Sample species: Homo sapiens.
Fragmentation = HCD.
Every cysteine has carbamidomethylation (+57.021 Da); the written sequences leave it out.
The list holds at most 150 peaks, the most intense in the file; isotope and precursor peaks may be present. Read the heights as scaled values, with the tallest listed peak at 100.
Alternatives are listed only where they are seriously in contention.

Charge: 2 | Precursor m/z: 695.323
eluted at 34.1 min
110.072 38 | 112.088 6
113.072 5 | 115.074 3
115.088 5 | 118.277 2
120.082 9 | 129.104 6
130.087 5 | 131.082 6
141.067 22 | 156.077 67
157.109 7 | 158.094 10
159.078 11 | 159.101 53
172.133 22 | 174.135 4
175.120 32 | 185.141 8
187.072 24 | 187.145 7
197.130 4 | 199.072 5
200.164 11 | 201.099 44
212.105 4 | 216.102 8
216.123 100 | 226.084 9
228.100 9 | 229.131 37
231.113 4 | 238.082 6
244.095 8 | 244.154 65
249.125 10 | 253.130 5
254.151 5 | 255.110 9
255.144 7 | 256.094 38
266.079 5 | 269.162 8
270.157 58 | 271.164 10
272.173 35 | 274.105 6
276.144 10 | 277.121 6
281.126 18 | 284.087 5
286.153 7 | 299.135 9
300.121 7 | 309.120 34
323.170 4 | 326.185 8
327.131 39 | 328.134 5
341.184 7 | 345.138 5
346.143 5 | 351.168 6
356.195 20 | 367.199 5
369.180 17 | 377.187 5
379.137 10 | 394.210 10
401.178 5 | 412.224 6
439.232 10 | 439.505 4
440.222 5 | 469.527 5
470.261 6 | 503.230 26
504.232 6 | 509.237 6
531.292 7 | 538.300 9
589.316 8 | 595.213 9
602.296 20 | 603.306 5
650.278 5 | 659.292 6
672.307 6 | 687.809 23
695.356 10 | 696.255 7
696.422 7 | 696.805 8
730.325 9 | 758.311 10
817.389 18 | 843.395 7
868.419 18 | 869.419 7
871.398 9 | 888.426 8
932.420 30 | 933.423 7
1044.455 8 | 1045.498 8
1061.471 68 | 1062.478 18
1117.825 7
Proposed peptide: ADGTLDSQVM(ox)SLH 0.99
Monoisotopic mass: 1388.6242 Da; Backbone bonds with an ion: 10 of 12; From protein: L-dopachrome tautomerase (DCT, P40126); Location: 357-369; Protein's organism: Homo sapiens; Order not fixed by the main ion series: A1-D2, S7-Q8
Fragment annotation:
- 156.077: y1
- 327.131: b4-18
- 110.072: H immonium
- 256.094: internal DGT-18
- 932.420: y8
- 503.230: y4
- 187.072: b2
- 602.296: y5
- 356.195: y3
- 868.419: y8-64
- 817.389: y7
- 159.078: a2
- 439.232: y4-64
- 226.084: b3-18
- 538.300: y5-64
- 244.095: b3
- 269.162: y2
- 1045.498: y9
- 216.102: a3
- 933.423: y8 M+1
- 869.419: y8-64 M+1
- 504.232: y4 M+1
- 274.105: internal DGT
- 345.138: b4
- 328.134: b4-18 M+1